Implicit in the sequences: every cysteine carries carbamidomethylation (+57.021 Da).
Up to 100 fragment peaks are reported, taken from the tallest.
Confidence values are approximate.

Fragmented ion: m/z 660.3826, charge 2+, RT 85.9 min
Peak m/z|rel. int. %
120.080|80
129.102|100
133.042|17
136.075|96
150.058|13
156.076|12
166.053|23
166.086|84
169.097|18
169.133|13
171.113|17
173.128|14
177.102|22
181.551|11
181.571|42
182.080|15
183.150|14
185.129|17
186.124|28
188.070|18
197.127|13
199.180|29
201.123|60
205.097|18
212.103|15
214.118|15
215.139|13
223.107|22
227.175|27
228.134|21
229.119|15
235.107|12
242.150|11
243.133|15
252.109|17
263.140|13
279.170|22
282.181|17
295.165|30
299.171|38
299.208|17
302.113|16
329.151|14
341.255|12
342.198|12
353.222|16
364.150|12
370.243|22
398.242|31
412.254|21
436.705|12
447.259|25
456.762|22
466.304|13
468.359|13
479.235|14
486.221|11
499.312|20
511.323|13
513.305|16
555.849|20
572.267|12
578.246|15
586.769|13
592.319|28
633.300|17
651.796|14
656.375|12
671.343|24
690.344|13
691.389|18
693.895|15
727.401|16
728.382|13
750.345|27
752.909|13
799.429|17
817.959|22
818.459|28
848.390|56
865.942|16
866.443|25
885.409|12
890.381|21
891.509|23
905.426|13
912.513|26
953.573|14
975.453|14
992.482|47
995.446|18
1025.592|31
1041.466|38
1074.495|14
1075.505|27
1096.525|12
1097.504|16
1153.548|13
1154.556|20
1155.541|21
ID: GKADAEVKLILY (85%)
PTMs: none; Monoisotopic mass: 1318.7497 Da; Share of listed intensity explained: 15%; From protein: Ganglioside-induced differentiation-associated protein 1 (GDAP1, Q8TB36); Neutral mass: 1318.751 Da; Specificity: one end was not made by the enzyme; Order not fixed by the main ion series: G1-K2, A3-E6
Marked peaks: 136.075 imm Y; 1025.592 b10; 295.165 y2; 186.124 b2; 912.513 b9; 671.343 b7; 456.762 b9(2+); 169.097 b2-NH3; 799.429 b8; 513.305 b10(2+); 182.080 y1; 572.267 b6

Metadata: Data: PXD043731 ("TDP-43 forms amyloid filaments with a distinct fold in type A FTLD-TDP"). Origin (species): Homo sapiens. Digestion protease: chymotrypsin. Fragmentation was carried out by HCD, with Orbitrap Eclipse as the instrument.